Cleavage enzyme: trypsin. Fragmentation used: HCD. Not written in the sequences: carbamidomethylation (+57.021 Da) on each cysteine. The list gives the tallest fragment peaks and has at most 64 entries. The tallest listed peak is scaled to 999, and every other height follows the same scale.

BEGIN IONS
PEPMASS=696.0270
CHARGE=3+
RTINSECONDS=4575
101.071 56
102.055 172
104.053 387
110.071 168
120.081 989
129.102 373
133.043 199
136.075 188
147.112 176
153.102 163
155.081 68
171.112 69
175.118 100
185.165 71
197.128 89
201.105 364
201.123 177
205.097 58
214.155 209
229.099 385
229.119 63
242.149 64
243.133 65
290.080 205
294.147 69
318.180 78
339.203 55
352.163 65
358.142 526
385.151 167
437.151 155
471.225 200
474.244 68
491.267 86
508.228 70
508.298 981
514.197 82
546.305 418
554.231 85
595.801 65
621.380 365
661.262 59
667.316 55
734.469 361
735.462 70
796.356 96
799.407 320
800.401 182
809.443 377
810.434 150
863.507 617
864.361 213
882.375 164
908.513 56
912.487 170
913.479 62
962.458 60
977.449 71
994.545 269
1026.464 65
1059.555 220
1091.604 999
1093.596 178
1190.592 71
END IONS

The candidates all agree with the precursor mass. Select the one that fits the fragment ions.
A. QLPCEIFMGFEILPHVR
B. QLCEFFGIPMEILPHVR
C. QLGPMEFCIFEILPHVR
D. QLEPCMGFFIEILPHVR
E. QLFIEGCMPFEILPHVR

B - QLCEFFGIPMEILPHVR.

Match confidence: 99%
Peak assignments: y1 = 175.118 | y4 = 508.298 | y5 = 621.380 | y6 = 734.469 | y7 = 863.507 | y8 = 994.545 | y9 = 1091.604 | y9^2 = 546.305 | b2 = 242.149 | b7 = 882.375 | y4-NH3 = 491.267 | b3-NH3 = 385.151 | b4-NH3 = 514.197 | b5-NH3 = 661.262 | b7-H2O = 864.361 | b8-H2O = 977.449 | a1 = 101.071 | a2 = 214.155 | GI internal = 171.112 | PM-CO internal = 201.105 | FG internal = 205.097 | PM internal = 229.099 | EI internal = 243.133 | CE internal = 290.080 | FGI internal = 318.180 | FFG internal = 352.163 | PME internal = 358.142 | CEF internal = 437.151 | IPME internal = 471.225 | imm(E) = 102.055 | imm(M) = 104.053 | imm(H) = 110.071 | imm(F) = 120.081 | imm(C(cam)) = 133.043